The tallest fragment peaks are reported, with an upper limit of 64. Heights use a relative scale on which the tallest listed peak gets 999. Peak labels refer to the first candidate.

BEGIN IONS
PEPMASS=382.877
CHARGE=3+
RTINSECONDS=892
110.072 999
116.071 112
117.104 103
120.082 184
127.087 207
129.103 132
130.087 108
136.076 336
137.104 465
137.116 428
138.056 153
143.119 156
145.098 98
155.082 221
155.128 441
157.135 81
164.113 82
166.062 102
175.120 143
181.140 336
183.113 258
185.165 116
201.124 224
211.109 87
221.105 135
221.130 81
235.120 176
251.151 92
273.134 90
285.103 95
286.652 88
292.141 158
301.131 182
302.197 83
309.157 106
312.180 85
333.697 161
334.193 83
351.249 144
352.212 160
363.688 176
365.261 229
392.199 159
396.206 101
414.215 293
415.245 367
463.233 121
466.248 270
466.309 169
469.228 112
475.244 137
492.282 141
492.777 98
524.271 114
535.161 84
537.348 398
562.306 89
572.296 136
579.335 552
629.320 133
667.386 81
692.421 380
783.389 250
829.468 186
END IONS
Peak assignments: 110.072 -> H immonium; 143.119 -> a2; 164.113 -> y1-NH3; 181.140 -> y1; 334.193 -> y3-H2O; 415.245 -> y7++; 466.248 -> y4; 469.228 -> int. AM[Oxidation]HI; 492.282 -> y9-CH4SO++; 524.271 -> y9++; 562.306 -> y5-NH3; 579.335 -> y5; 692.421 -> y6; 829.468 -> y7
Candidate: VAM[Oxidation]HILNNGR[Label:13C(6)]
Est. probability: 0.99
PTMs: oxidation on M3 and a heavy SILAC label on R10
Elemental formula: C41[13C]6H81N17O14S
Matched intensity: 32%
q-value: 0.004
From protein: Very long-chain specific acyl-CoA dehydrogenase, mitochondrial (ACADVL, P49748)
Residues: 332-341

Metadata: Species of origin: Homo sapiens. Sample conditions: strain: SNU-16; material: cells; health: stomach cancer; fraction: fraction 6. Proteolysis was carried out with trypsin. These are HCD spectra acquired on Q Exactive.